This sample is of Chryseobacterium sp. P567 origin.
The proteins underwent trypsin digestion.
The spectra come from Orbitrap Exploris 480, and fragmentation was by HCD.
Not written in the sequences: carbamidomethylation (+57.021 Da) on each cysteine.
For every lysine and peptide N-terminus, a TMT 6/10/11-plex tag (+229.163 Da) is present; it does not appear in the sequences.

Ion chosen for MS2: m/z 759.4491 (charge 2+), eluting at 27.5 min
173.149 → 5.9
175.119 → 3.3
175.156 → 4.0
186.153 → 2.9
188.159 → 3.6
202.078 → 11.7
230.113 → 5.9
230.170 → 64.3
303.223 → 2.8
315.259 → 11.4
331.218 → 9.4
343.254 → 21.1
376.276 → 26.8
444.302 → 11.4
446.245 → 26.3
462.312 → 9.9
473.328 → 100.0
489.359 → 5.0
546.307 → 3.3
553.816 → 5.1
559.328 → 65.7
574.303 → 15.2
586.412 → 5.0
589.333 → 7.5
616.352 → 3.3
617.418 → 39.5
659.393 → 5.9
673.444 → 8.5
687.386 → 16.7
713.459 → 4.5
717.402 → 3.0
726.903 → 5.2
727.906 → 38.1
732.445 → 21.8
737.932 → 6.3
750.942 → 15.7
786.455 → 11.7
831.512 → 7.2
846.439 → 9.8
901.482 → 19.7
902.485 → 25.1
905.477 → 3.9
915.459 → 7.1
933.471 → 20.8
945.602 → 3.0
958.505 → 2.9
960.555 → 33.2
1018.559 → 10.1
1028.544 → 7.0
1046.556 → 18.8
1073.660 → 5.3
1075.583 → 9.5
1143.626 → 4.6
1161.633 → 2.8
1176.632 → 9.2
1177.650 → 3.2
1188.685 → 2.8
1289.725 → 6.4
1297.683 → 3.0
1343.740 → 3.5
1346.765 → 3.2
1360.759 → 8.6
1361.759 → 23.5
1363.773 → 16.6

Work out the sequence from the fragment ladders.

Taking the precursor at m/z 759.4491 with its charge of 2+, we get a neutral mass of 1516.884 Da.

In the y series, reading runs from the C-terminus and begins at water plus a proton (19.018):
y1 376.276: +357.258 = K(+229.16)
y2 489.359: +113.083 = L/I
y ion 617.418: +128.059 = a gap consistent with Q, or A + G
y ion 732.445: +115.027 = D
y ion 831.512: +99.067 = V
Gap between the last y ion and the whole peptide (MH+): 686.38 = an unresolved gap

Here is the b series, read from the N-terminus and starting from a proton (1.007):
b1 331.218: +330.211 = T with the terminal +229.16
b2 446.245: +115.027 = D
b3 574.303: +128.058 = Q
b4 687.386: +113.083 = L/I
b5 786.455: +99.069 = V
b6 901.482: +115.027 = D
b7 958.505: +57.023 = G
Delta (MH+ - H2O - last b): 541.38 = an unresolved gap

Given the precursor mass, the b ion at 958.505 and the y ion at 489.359 break bonds that are 71.03 apart: A

Assigned peptide TDQLVDGAIK, theoretical mass 1516.887 Da. These steps cannot tell L from I.

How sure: 0.99
Fragment ions:
m/z 230.170: whole tag
m/z 303.223: a1
m/z 331.218: b1
m/z 376.276: y1
m/z 446.245: b2
m/z 489.359: y2
m/z 546.307: a3
m/z 574.303: b3
m/z 617.418: y4
m/z 659.393: a4
m/z 687.386: b4
m/z 732.445: y5
m/z 750.942: precursor-NH3²⁺
m/z 786.455: b5
m/z 831.512: y6
m/z 901.482: b6
m/z 958.505: b7